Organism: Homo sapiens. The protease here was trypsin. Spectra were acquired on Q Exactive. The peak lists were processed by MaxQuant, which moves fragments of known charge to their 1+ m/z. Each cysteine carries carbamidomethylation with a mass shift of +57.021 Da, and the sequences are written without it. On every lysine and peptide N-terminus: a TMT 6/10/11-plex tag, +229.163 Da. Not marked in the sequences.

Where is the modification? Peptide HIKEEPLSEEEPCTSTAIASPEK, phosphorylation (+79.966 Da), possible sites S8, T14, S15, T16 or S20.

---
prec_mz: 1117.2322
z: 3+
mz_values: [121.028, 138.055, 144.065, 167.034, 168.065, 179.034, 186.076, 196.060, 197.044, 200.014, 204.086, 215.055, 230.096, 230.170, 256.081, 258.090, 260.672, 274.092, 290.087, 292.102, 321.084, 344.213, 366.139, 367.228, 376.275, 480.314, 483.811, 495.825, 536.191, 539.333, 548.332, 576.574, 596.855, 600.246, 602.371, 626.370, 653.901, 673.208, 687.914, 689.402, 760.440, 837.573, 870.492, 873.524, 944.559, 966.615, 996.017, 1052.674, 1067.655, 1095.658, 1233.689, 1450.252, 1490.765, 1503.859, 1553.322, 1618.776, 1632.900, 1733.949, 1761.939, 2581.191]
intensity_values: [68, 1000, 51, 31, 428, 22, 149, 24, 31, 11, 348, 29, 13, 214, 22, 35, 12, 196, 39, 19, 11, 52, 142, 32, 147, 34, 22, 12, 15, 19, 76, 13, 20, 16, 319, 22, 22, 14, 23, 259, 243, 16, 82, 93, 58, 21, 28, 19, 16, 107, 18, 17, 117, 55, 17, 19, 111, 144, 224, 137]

S8 is the site: HIKEEPLS[Phospho]EEEPCTSTAIASPEK. Ion evidence (y10 at 1233.689 and y12 at 1490.765) fits S8, not T14. Compatible with y10 at 1233.689 and y12 at 1490.765: S8. Not compatible: S15. Putting the modification on S8 matches y10 at 1233.689 and y12 at 1490.765; putting it on T16 does not.

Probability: 0.99
Matched peaks: y1 at 376.275 | y3 at 602.371 | y4 at 689.402 | y5 at 760.440 | y6 at 873.524 | y7 at 944.559 | y10 at 1233.689 | y12 at 1490.765 | b1 at 367.228 | b2 at 480.314 | b3 at 837.573 | b4 at 966.615 | b4^2 at 483.811 | b5 at 1095.658 | b5^2 at 548.332 | b6^2 at 596.855 | b5-18^2 at 539.333 | b8-98^2 at 687.914 | b9-98 at 1503.859 | b10-98 at 1632.900 | b11-98 at 1761.939 | a5 at 1067.655 | tag ion at 230.170